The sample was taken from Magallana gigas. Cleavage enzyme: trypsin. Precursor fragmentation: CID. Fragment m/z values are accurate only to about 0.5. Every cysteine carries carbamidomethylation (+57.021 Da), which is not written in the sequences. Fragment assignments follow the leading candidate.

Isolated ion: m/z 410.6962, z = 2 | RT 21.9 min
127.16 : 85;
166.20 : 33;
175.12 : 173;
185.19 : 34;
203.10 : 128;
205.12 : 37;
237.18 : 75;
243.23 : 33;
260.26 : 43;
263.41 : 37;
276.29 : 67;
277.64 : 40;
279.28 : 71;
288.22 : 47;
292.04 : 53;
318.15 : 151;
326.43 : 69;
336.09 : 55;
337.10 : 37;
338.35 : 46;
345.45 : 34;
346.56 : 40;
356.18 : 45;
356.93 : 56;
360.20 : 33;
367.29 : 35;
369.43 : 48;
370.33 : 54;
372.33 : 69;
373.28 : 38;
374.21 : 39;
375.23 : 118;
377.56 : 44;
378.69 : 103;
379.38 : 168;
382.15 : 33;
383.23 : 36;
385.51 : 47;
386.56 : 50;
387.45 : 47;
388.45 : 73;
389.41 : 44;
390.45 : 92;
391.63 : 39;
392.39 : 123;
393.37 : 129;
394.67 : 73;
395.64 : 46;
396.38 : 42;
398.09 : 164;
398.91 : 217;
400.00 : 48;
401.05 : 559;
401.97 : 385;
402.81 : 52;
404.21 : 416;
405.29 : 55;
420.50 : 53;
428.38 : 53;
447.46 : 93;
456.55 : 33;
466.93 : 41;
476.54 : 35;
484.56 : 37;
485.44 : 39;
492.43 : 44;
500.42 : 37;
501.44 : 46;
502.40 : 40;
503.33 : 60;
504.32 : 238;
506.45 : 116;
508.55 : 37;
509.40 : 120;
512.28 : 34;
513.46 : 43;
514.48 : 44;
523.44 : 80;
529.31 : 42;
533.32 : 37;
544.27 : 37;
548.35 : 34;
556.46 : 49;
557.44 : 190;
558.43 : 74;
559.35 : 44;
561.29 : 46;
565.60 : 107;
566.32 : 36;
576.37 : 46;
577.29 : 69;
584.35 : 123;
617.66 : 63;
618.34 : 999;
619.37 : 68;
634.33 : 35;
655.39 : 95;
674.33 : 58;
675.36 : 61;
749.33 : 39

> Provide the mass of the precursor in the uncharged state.
It is 819.378 Da, since (m/z − 1.00728) × 2 gives that value.

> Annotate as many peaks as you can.
260.26: y2, 374.21: y3, 503.33: y4, 618.34: y5, 375.23: y6++, 203.10: b2, 318.15: b3, 561.29: b5, 674.33: b6, 185.19: b2-H2O, 175.12: a2, 619.37: y5 isotope

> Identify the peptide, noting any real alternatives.
#1 AMDENLK: 98%

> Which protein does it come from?
ribonuclease H (CGI_10021260, K1RAT8), residues 8 to 14 (not unique: other genes encoding it, 2).

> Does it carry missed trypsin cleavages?
Missed cleavages: none.